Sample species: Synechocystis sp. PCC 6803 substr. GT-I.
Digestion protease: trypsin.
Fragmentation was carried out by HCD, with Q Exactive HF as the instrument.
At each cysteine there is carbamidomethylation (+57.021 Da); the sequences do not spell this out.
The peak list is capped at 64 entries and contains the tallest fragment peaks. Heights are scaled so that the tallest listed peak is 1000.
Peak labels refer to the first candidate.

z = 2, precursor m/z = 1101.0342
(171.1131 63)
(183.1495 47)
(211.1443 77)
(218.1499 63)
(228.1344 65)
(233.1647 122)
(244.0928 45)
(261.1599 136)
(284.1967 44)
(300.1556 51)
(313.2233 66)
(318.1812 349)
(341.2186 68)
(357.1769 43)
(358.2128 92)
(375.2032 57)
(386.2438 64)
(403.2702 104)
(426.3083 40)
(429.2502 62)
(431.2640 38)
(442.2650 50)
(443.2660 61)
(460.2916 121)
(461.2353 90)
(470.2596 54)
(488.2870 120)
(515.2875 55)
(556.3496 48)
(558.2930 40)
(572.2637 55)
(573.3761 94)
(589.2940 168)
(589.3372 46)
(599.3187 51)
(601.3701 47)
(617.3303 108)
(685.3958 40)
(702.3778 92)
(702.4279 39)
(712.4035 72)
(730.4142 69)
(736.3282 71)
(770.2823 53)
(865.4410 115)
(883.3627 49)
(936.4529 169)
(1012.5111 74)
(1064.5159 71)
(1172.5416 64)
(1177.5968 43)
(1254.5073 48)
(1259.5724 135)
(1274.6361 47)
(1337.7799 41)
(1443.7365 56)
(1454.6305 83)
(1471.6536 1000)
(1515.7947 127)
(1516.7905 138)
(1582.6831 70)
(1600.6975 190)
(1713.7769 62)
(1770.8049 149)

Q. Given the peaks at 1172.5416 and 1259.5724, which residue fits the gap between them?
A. The gap comes to 87.0308. The residue that fits is serine (S), residue mass 87.0320.

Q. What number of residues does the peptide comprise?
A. It contains 19 residues.

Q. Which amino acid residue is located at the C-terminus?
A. Lysine [K].

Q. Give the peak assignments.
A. 1471.65 y12+, 318.18 b3+, 1600.70 y13+, 589.29 y5+, 1770.80 y15+, 261.16 b2+, 1259.57 y10+, 233.16 a2+, 460.29 a5+, 488.29 b5+, 865.44 y7+, 403.27 a4+, 573.38 a6+, 702.38 y6+, 461.24 y4+, 1454.63 y12-NH3+, 1012.51 y8+, 712.40 b7-H2O+, 736.33 y12++, 1582.68 y13-H2O+, 730.41 b7+, 341.22 internal LGLG, 228.13 internal GLG, 1172.54 y9+, 218.15 y2+, 171.11 internal LG, 1713.78 y14+, 572.26 y5-NH3+, 770.28 internal PDSCFY, 300.16 internal GLE, 601.37 b6+, 244.09 internal NE, 284.20 internal LGL, 431.26 b4+

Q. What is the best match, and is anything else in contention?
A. FLGLGLEPDSCFYIQNEAK, 99%